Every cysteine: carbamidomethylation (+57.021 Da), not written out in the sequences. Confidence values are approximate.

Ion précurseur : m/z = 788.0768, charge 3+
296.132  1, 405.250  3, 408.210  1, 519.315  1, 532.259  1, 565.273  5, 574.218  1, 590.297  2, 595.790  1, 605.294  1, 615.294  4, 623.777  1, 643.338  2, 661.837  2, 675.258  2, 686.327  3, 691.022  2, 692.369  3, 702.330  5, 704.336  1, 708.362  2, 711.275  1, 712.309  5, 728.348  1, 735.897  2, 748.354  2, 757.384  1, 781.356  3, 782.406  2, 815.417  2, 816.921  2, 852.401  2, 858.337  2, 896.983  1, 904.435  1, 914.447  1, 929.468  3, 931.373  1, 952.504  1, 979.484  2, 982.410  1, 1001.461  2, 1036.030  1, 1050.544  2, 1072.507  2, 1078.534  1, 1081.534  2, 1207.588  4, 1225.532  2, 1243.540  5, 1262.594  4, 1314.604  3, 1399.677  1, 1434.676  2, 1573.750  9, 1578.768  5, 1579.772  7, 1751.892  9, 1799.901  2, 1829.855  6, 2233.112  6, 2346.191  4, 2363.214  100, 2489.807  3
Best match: KYLKSDEDVEILNIHGEGFR
ID confidence: 99%
PTMs: none
Formula: C105H164N28O34
Theoretical neutral mass: 2361.1965 Da
Mass error: +5.1 ppm
Bonds covered: 10 of 19
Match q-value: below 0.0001
Taxon: Flavobacterium johnsoniae
Residues the ladder does not order: K1-Y2, S5-D8, G16-R20
Annotated peaks: 565.273 [y5]; 702.330 [y6]; 815.417 [y7]; 408.210 [y7(2+)]; 929.468 [y8]; 692.369 [y12(2+)]; 1829.855 [y16]; 1036.030 [y18(2+)]; 691.022 [y18(3+)]; 405.250 [b3]; 979.484 [b8]; 1078.534 [b9]; 1207.588 [b10]; 595.790 [b10-17(2+)]; 708.362 [b12-18(2+)]; 1050.544 [a9]; 782.406 [precursor-17(3+)]

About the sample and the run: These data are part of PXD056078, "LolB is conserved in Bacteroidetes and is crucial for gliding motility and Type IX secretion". The sample was obtained from Flavobacterium johnsoniae. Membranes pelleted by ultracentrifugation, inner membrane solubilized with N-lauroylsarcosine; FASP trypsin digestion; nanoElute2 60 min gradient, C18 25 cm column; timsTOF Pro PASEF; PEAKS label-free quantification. The digestion used trypsin. MS used: timsTOF Pro.